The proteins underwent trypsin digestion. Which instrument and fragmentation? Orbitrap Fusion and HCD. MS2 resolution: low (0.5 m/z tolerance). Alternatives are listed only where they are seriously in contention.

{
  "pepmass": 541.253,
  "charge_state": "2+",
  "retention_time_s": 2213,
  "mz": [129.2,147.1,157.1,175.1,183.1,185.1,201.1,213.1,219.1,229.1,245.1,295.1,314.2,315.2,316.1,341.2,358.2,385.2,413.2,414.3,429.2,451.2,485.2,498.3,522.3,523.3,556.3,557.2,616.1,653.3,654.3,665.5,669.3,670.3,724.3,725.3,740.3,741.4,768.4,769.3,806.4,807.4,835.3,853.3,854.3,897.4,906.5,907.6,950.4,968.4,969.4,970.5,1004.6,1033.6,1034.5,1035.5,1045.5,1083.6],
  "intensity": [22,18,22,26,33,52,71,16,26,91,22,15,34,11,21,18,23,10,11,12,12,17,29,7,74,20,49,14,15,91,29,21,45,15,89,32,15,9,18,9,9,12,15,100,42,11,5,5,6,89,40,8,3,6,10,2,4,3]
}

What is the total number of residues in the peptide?
It has 9 residues.

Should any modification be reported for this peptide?
The answer is no.

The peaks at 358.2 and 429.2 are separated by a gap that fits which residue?
Spacing 71.0 -> alanine (A), residue mass 71.0.

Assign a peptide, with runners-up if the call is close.
LDEAMARFE
Conf.: very strong

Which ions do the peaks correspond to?
a2 (201.1) | b2 (229.1) | y2 (295.1) | b3 (358.2) | b4 (429.2) | y3 (451.2) | y4 (522.3) | y4 isotope (523.3) | y5 (653.3) | y5 isotope (654.3) | y6 (724.3) | y6 isotope (725.3) | y7 (853.3) | y7 isotope (854.3) | a8 (906.5) | y8-18 (950.4) | y8 (968.4) | y8 isotope (969.4)

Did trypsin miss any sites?
Missed sites: 1, after R7.

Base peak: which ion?
Ion y7 is the peak at m/z 853.3: the last 7 residues (EAMARFE), charge 1+.